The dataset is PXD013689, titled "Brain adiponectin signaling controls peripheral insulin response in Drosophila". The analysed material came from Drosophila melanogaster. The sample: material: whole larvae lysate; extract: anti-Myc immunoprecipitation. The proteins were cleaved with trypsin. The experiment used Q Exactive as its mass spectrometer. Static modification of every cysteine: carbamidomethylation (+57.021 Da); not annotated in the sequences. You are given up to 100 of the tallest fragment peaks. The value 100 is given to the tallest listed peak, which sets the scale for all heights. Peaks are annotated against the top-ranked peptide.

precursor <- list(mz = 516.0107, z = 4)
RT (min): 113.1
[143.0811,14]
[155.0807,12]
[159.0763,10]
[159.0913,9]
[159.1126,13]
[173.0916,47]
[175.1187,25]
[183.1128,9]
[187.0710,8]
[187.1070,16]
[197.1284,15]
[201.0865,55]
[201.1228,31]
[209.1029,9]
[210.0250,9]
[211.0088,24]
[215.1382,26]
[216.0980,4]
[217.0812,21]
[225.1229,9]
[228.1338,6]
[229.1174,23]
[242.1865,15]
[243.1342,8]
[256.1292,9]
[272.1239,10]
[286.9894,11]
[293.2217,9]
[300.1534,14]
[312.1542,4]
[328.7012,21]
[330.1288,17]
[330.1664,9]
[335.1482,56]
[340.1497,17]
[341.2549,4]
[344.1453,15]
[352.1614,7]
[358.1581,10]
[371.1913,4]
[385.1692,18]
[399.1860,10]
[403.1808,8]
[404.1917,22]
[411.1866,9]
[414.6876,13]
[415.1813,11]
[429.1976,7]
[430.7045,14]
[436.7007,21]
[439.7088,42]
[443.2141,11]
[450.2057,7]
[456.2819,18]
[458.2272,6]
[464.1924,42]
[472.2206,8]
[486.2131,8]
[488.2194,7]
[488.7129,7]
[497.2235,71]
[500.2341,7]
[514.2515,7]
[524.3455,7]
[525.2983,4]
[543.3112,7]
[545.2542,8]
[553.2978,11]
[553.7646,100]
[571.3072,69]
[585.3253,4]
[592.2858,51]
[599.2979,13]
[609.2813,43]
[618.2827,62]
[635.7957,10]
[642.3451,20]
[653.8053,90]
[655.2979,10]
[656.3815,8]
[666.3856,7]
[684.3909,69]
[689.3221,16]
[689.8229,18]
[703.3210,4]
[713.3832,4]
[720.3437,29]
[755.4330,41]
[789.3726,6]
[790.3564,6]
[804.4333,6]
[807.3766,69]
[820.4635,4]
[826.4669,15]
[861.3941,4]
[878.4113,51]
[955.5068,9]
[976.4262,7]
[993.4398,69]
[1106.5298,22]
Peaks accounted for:
y1 +R: 175.1187
y2 +C: 335.1482
y3 +E: 464.1924
y4 +K: 592.2858
y5 +Q: 720.3437
y6 +S: 807.3766
y6^2+: 404.1917
y7 +A: 878.4113
y7^2+: 439.7088
y8 +D: 993.4398
y8^2+: 497.2235
y9 +L: 1106.5298
y9^2+: 553.7646
y10^2+ +E: 618.2827
y11^2+ +A: 653.8053
y12^2+ +A: 689.3221
b2 +LK: 242.1865
b3 +V: 341.2549
b4 +D: 456.2819
b5 +D: 571.3072
b6 +L: 684.3909
b7 +A: 755.4330
b8 +A: 826.4669
b9 +E: 955.5068
y5-NH3: 703.3210
y5-NH3^2+: 352.1614
y6-H2O: 789.3726
y6-NH3: 790.3564
y7-NH3: 861.3941
y7-H2O^2+: 430.7045
y8-H2O^2+: 488.2194
y8-NH3^2+: 488.7129
y9-NH3^2+: 545.2542
y10-H2O^2+: 609.2813
b5-H2O: 553.2978
b6-H2O: 666.3856
a5: 543.3112
int(AA): 143.0811
int(AS): 159.0763
int(AE-CO): 173.0916
int(DA): 187.0710
int(AE): 201.0865
int(DL-CO): 201.1228
int(EL-CO): 215.1382
int(SQ): 216.0980
int(EL-H2O): 225.1229
int(DL): 229.1174
int(EL): 243.1342
int(AAE): 272.1239
int(DLA): 300.1534
int(VDD): 330.1288
int(ELD-H2O): 340.1497
int(DDL): 344.1453
int(ELD): 358.1581
int(DLAA): 371.1913
int(DDLA): 415.1813
int(AELD): 429.1976
int(VDDL): 443.2141
int(KVDD): 458.2272
y12^2+ 13C: 689.8229
Rank 1: LKVDDLAAELDASQKECR
Probability: 0.99
Modified residues: only the fixed ones; Mass error: -3.5 ppm; Share of listed intensity explained: 79%; Bond coverage: 16 of 17; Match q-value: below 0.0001; Observed mass: 2060.014 Da; Order not shown by the fragments: L1-K2